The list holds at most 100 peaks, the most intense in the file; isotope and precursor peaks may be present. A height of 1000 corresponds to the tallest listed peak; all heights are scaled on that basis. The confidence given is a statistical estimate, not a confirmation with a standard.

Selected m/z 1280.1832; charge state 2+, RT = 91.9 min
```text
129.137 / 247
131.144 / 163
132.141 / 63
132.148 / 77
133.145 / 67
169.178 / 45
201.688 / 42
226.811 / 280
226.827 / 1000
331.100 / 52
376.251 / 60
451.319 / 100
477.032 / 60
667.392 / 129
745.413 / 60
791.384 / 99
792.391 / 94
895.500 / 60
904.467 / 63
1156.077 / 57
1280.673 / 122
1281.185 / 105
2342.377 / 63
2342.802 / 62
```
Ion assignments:
y1 451.319
y3 667.392
y5 895.500
b1 376.251
b5 791.384
b6 904.467
tag reporter 129.137
tag reporter 131.144
tag reporter 132.141
tag reporter 132.148
tag reporter 133.145
b5 isotope 792.391
Peptide matches:
1. (+304.21)-AANDDLLNSFWLLDSEK(+304.21) (probable)
Molecular formula: C103[13C]14H181N23[15N]4O36; Monoisotopic mass: 2558.3514 Da; Intensity explained: 39%; Cleavages seen: 6 of 16; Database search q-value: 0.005; Precursor neutral mass: 2558.352 Da; Order not fixed by the main ion series: A2-D5, L7-L12, L13-D14, S15-E16

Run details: The digestion used trypsin. The data come from Orbitrap Fusion Lumos.